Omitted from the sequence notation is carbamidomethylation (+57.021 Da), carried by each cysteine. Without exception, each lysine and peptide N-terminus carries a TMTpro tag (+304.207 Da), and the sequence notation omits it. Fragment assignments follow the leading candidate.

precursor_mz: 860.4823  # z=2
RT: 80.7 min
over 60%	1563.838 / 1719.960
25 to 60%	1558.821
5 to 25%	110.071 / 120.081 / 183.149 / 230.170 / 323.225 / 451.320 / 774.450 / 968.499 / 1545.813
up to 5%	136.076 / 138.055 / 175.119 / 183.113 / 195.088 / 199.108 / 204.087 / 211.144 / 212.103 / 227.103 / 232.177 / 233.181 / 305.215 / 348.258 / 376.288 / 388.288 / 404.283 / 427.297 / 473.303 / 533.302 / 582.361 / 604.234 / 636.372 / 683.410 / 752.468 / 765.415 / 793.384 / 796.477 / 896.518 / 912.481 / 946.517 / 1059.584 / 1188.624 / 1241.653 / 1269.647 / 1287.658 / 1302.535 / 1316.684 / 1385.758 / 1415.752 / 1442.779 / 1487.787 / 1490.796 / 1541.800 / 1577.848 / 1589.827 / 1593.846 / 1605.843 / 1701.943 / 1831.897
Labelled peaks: 1719.960 precursor; 968.499 b6; 451.320 y1; 305.215 intact tag; 1316.684 y9; 404.283 b1; 1241.653 a9; 1059.584 y7; 752.468 y4; 1269.647 b9; 376.288 a1; 1188.624 y8
Interpretation: VQEAVDAMVK and a sodium ion in place of a proton (+21.982 Da), position not fixed by the fragments
P(correct): 0.40

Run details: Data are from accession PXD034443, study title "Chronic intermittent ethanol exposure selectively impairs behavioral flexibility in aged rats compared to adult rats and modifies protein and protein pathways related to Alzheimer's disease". Origin (species): Rattus norvegicus. Recorded for this sample: material: hippocampus; time: young adult (8 weeks old at start); tmt mix: ethanol gavage and water gavage rats; fraction: 2. Proteins were subjected to digestion with trypsin. Tandem mass spectra were obtained on Q Exactive HF.